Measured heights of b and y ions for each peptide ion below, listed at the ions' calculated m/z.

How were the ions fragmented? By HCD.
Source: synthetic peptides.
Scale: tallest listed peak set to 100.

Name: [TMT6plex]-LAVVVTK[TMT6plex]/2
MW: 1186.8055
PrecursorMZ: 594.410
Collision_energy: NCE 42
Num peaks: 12
343.254 90 b1
376.276 48 y1
414.291 100 b2
477.323 53 y2
513.360 75 b3
576.392 36 y3
612.428 45 b4
675.460 27 y4
711.497 17 b5
774.529 11 y5
812.544 4 b6
845.566 16 y6

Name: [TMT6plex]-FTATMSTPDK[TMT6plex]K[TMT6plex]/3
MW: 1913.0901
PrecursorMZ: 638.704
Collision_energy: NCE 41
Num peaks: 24
367.270 100 y2²⁺
376.276 96 y1
377.239 74 b1
473.310 56 y4²⁺
478.286 64 b2
523.834 9 y5²⁺
549.323 68 b3
567.350 15 y6²⁺
632.870 11 y7²⁺
650.371 86 b4
683.394 15 y8²⁺
718.913 13 y9²⁺
733.534 45 y2
769.437 18 y10²⁺
769.918 17 b10²⁺
781.412 41 b5
848.561 14 y3
868.444 45 b6
945.613 67 y4
969.491 19 b7
1046.661 14 y5
1133.693 20 y6
1181.571 20 b9
1264.734 12 y7

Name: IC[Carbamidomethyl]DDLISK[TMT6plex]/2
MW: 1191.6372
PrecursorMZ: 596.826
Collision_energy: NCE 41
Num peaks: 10
274.122 12 b2
376.276 28 y1
389.149 4 b3
463.308 100 y2
504.176 15 b4
576.392 52 y3
689.476 16 y4
804.503 8 y5
919.530 12 y6
1079.560 1 y7

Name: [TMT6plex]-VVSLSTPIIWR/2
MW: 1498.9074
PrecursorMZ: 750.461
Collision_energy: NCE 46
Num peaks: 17
175.119 91 y1
329.239 100 b1
361.198 23 y2
428.307 49 b2
474.282 12 y3
515.339 77 b3
587.366 3 y4
628.423 36 b4
684.419 24 y5
715.455 40 b5
785.467 5 y6
816.503 26 b6
872.499 8 y7
985.583 5 y8
1026.640 5 b8
1072.615 11 y9
1171.683 11 y10

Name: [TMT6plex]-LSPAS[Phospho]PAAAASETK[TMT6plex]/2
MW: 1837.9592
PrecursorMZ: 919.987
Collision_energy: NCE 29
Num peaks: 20
343.254 45 b1
376.276 29 y1
430.286 77 b2
453.758 1 y7²⁺
477.323 24 y2
598.376 11 b4
606.366 7 y3
693.398 17 y4
705.347 7 y12²⁺
748.863 5 y13²⁺
764.435 20 y5
835.472 30 y6
906.509 21 y7
933.464 4 b7
977.547 8 y8
1004.502 4 b8
1074.599 100 y9
1241.598 3 y10
1409.688 9 y12
1496.719 3 y13

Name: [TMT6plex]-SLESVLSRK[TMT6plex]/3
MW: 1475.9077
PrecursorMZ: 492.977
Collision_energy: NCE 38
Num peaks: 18
310.208 5 y3²⁺
317.202 17 b1
366.750 5 y4²⁺
376.276 100 y1
416.284 3 y5²⁺
430.286 16 b2
459.800 48 y6²⁺
524.322 9 y7²⁺
551.327 18 b8²⁺
559.329 46 b3
580.864 15 y8²⁺
619.409 4 y3
646.361 76 b4
732.493 4 y4
745.429 33 b5
858.513 6 b6
918.593 2 y6
945.545 3 b7

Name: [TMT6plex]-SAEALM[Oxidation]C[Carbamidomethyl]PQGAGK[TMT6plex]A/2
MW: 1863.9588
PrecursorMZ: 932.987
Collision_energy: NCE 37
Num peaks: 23
317.202 27 b1
388.239 27 b2
429.256 3 y7²⁺
447.313 15 y2
504.334 47 y3
509.271 1 y8²⁺
517.282 75 b3
575.371 17 y4
588.319 86 b4
632.393 47 y5
701.403 69 b5
760.451 8 y6
848.439 13 b6
857.504 100 y7
888.463 4 b13²⁺
1008.469 8 b7
1017.535 26 y8
1164.570 4 y9
1233.581 2 b9
1277.654 2 y10
1290.602 1 b10
1348.691 2 y11
1361.639 1 b11